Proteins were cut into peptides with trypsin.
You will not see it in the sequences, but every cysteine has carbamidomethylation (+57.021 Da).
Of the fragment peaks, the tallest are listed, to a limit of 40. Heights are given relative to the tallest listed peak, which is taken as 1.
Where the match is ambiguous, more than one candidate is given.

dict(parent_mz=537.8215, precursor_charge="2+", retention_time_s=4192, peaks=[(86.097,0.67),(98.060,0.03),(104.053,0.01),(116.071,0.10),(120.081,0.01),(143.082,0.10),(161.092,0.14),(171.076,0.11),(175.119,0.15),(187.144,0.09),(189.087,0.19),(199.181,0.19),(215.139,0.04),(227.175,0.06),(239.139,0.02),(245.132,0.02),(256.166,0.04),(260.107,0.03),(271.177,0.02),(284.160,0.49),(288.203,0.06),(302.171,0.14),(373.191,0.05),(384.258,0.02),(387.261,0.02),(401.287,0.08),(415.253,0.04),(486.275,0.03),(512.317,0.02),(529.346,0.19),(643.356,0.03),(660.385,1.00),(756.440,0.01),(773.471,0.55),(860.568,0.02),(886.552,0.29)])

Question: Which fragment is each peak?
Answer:
- 86.097: immonium L/I
- 104.053: immonium M
- 161.092: a2
- 171.076: b2-H2O
- 175.119: y1
- 187.144: internal-TL-CO
- 189.087: b2
- 199.181: internal-LI-CO
- 215.139: internal-TL
- 227.175: internal-LI
- 245.132: internal-IM
- 260.107: internal-MQ
- 271.177: y2-NH3
- 284.160: b3-H2O
- 288.203: y2
- 302.171: b3
- 373.191: internal-IMQ
- 384.258: y3-NH3
- 387.261: a4
- 401.287: y3
- 415.253: b4
- 486.275: internal-LIMQ
- 512.317: y4-NH3
- 529.346: y4
- 643.356: y5-NH3
- 660.385: y5
- 756.440: y6-NH3
- 773.471: y6
- 886.552: y7

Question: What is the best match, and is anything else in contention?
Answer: STLIMQLLR - 99%

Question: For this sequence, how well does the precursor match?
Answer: The calculated m/z is 537.8206, so the error is +1.6 ppm.

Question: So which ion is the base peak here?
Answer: m/z 660.385 is y5: the last 5 residues (MQLLR), charge 1+.